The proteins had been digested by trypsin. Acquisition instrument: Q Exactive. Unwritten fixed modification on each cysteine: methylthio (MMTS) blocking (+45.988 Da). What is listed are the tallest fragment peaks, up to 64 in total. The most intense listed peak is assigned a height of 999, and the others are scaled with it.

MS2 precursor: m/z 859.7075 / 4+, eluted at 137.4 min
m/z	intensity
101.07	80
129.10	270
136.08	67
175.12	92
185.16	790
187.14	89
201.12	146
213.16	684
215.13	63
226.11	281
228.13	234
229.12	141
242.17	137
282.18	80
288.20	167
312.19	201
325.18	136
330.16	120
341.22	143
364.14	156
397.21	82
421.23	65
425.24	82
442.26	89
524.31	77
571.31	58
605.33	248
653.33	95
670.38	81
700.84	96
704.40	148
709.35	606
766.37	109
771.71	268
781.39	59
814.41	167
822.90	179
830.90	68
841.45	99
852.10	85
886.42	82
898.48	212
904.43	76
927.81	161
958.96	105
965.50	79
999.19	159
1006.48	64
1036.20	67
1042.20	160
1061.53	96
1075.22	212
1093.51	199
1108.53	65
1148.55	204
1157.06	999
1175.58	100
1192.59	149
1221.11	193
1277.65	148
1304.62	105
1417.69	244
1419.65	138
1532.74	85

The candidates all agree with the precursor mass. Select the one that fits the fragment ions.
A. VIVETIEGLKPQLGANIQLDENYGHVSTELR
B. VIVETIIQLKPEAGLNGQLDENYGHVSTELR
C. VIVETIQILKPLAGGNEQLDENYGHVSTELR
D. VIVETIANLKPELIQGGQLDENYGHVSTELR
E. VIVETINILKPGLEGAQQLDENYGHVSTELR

E

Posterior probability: 99%
Peaks accounted for: [(136.08, "immonium Y"), (175.12, "y1"), (185.16, "a2"), (201.12, "int. VE-CO"), (213.16, "b2"), (228.13, "int. IN"), (229.12, "int. VE"), (288.20, "y2"), (330.16, "int. VET"), (341.22, "int. INI"), (421.23, "y7++"), (442.26, "int. TINI"), (524.31, "b5-H2O"), (605.33, "y5"), (704.40, "y6"), (771.71, "y21+++"), (814.41, "y22+++"), (830.90, "y14++"), (841.45, "y7"), (852.10, "y23+++"), (886.42, "y15-NH3++"), (898.48, "y8"), (927.81, "y25+++"), (958.96, "y17++"), (965.50, "y26+++"), (999.19, "y27+++"), (1042.20, "y28+++"), (1061.53, "y9"), (1075.22, "y29+++"), (1108.53, "y20++"), (1148.55, "y21-NH3++"), (1157.06, "y21++"), (1175.58, "y10"), (1221.11, "y22++"), (1277.65, "y23++"), (1304.62, "y11"), (1419.65, "y12"), (1532.74, "y13")]